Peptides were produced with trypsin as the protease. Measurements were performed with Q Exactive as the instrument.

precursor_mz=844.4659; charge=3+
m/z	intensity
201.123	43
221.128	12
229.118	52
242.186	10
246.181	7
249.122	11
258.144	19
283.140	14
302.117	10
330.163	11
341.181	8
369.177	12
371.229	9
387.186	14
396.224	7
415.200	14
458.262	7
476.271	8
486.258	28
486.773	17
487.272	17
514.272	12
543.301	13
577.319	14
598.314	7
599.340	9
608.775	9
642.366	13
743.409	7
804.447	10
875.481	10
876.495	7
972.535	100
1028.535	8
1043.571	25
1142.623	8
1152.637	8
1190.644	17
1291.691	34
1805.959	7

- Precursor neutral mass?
  The value is 2530.376 Da, the product of (m/z − 1.00728) and 3.

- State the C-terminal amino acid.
  K, that is, lysine.

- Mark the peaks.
  246.181: y2 +VK
476.271: y4 +TE
577.319: y5 +T
804.447: y7 +NL
875.481: y8 +A
972.535: y9 +P
486.773: y9++
1043.571: y10 +A
1190.644: y11 +F
1291.691: y12 +T
229.118: b2 +VE
330.163: b3 +T
387.186: b4 +G
486.258: b5 +V
599.340: b6 +I
1028.535: b10
458.262: y4-H2O
369.177: b4-H2O
201.123: a2
221.128: internal TF-CO
242.186: internal IK
249.122: internal TF
258.144: internal TGV
283.140: internal PAN
302.117: internal PGM(+15.99)
371.229: internal TGVI
396.224: internal PANL
415.200: internal PGM(+15.99)L
514.272: internal PGM(+15.99)LV
487.272: y9++ M+1

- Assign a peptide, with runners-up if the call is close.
  VETGVIKPGM(+15.99)LVTFAPANLTTEVK 0.98